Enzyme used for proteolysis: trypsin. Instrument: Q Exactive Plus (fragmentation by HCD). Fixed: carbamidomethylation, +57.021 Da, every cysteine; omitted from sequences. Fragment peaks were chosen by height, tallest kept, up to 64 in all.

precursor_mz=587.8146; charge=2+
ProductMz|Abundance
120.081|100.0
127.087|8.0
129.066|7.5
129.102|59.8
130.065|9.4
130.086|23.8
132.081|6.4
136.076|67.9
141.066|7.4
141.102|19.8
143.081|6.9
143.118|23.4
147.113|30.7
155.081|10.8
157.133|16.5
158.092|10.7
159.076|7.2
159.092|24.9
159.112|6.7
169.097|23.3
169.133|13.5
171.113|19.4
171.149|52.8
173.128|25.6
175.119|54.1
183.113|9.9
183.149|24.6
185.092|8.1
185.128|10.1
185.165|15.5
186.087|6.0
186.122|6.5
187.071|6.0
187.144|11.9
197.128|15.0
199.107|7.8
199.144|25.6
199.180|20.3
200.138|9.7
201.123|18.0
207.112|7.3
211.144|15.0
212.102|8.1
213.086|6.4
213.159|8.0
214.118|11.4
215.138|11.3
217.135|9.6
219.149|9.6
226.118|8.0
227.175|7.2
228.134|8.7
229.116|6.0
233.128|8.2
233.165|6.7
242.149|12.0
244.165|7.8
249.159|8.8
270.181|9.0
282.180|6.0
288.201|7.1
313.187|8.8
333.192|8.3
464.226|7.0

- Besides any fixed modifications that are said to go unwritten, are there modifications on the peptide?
  None.

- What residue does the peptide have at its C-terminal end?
  Lysine [K].

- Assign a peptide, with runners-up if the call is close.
  VVAAAVAEMWK (very likely)

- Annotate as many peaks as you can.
  129.102 [y1-H2O], 130.086 [y1-NH3], 147.113 [y1], 159.092 [imm W], 171.149 [a2], 199.144 [b2], 270.181 [b3], 333.192 [y2]